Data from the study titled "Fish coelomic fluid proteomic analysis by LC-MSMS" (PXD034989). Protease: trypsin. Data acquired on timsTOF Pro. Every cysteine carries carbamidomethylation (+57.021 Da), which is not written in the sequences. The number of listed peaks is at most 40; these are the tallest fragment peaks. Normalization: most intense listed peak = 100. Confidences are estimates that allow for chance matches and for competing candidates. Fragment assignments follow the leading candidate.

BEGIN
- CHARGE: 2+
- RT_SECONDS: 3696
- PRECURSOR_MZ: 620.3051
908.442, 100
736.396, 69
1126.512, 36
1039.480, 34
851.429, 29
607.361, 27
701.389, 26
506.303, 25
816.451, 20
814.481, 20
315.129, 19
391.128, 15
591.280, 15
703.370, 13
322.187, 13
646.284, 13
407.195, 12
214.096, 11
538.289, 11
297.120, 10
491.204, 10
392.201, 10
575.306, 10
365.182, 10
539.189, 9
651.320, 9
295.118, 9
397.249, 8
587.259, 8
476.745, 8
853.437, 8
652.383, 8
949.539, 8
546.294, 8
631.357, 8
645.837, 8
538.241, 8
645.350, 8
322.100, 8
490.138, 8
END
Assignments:
- 322.187: y2
- 506.303: y4
- 607.361: y5
- 736.396: y6
- 851.429: y7
- 908.442: y8
- 1039.480: y9
- 1126.512: y10
- 391.128: internal SMGD
Candidates, best first:
  LSMGDETAIFR (99%)
Formula: C53H86N14O18S
Calculated mass: 1238.5965 Da
Error: -0.7 ppm
Share of listed intensity explained: 51%
Bonds covered: 8 of 10
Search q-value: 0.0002
From protein: Collagen alpha-2(VI) chain (LOC113110823, A0A6P6QBN7)
Position in protein: 984-994
Stretches of unproven order: A8-I9, F10-R11